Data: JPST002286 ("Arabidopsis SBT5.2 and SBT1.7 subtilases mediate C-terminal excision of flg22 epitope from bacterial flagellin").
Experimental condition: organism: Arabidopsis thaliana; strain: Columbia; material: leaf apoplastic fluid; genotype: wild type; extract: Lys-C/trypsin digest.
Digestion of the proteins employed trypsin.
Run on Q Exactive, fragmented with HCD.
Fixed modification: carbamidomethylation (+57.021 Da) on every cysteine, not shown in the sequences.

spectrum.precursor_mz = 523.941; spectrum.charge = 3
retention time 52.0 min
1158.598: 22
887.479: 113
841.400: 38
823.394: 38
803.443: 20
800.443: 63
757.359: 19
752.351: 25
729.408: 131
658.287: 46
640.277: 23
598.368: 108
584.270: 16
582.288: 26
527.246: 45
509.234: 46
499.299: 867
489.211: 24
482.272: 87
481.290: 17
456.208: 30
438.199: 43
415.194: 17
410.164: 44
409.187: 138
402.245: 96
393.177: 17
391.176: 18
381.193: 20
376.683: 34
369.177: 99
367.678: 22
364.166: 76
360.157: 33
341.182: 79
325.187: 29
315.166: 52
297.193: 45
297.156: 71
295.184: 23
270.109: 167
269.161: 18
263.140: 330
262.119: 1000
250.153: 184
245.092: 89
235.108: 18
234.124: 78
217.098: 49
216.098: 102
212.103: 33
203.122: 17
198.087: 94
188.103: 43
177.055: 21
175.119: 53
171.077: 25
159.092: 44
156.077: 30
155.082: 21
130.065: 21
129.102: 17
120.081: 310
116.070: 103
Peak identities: y5 (499.299), y5 2+ (250.153), int. PGD (270.109), y7 (729.408), y9 (887.479), y6 (598.368), b2 (216.098), int. VPGD (369.177), y4 (402.245), b2-H2O (198.087), y5-NH3 (482.272), b3-H2O (297.156), y8 (800.443), y1 (175.119), b3 (315.166), int. PGDVSA (527.246), a2 (188.103), b9 (841.400), b9-H2O (823.394), int. PGG (212.103), int. PGDVS (456.208), int. PGGI (325.187), b8-H2O (752.351), y12 (1158.598), b6 (584.270)
Rank 1: NTVPGDVSAMVPGGIR - very strong
Molecular formula: C66H112N20O22S | Share of listed intensity explained: 46% | Neutral mass: 1568.801 Da